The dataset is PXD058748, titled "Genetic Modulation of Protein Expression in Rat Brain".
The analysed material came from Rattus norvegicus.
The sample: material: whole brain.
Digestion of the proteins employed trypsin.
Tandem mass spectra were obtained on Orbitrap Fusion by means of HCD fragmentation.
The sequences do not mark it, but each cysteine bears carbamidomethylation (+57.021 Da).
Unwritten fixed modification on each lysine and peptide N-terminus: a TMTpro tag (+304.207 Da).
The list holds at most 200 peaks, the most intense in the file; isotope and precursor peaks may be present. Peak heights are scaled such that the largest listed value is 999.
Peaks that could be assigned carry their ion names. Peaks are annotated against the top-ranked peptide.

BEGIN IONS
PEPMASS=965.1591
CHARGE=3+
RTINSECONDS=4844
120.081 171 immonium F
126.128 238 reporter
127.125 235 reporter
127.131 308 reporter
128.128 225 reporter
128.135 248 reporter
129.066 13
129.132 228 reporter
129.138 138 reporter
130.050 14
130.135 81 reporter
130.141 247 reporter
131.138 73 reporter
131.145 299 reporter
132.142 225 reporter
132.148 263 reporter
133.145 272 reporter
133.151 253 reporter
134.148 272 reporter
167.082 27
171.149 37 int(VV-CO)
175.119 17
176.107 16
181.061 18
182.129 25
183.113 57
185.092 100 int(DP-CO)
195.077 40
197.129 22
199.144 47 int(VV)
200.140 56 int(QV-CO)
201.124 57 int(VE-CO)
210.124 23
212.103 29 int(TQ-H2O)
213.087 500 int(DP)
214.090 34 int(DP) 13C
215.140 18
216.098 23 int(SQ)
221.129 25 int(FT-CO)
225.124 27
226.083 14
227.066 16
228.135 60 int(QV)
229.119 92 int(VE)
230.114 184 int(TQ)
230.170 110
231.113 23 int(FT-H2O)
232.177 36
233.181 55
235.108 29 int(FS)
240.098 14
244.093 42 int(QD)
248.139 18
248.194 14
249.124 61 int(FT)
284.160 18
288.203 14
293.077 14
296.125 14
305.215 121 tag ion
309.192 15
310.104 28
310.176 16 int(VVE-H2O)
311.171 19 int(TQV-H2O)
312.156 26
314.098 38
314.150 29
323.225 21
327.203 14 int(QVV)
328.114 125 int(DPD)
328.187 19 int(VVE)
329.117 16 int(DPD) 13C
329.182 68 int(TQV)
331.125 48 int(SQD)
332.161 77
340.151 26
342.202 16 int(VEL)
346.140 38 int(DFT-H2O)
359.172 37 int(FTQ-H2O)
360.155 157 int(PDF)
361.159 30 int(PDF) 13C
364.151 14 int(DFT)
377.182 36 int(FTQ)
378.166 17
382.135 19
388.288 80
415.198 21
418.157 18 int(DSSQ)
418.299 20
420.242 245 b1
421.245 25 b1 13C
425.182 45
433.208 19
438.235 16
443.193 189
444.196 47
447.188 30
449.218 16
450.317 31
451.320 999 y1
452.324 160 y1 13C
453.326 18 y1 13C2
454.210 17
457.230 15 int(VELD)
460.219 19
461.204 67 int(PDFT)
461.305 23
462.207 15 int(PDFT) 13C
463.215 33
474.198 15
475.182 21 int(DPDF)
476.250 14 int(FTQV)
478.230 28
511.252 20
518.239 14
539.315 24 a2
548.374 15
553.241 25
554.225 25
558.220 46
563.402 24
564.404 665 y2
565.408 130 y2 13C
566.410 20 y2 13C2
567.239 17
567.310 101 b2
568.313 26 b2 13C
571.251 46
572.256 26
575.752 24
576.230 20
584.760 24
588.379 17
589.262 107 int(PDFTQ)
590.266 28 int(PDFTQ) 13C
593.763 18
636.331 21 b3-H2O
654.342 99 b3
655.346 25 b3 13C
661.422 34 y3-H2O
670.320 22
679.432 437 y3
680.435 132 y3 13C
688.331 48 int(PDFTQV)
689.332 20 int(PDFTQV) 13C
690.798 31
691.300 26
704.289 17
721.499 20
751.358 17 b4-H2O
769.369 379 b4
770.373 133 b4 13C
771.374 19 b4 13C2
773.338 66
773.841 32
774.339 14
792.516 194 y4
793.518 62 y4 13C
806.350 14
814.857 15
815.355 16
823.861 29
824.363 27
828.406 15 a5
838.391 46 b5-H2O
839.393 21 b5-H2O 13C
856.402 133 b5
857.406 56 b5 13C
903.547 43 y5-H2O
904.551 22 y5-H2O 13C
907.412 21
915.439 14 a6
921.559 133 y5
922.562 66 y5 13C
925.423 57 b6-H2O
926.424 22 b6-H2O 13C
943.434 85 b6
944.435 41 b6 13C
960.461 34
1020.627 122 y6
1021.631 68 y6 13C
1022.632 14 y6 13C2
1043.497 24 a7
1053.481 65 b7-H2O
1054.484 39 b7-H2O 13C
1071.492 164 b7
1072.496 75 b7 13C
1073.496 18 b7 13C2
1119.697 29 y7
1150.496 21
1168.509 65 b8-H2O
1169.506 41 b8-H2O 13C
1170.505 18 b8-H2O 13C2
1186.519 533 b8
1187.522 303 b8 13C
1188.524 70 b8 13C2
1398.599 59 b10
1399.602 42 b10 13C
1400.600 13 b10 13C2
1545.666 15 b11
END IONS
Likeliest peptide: DFSDSSQDPDFTQVVELDLK
Probability correct: 99%
Alternative assignments: none close
Mods: only the fixed ones
Elemental formula: C115[13C]14H199N25[15N]4O45
Precursor mass error: +1.0 ppm
Cleavages seen: 17 of 19
Source protein: Cytoplasmic aconitate hydratase (Aco1, Q63270)
Position in protein: 345-364
Protein's organism: Rattus norvegicus
Precursor neutral mass: 2892.455 Da
Order taken from the database: P9-D10, T12-Q13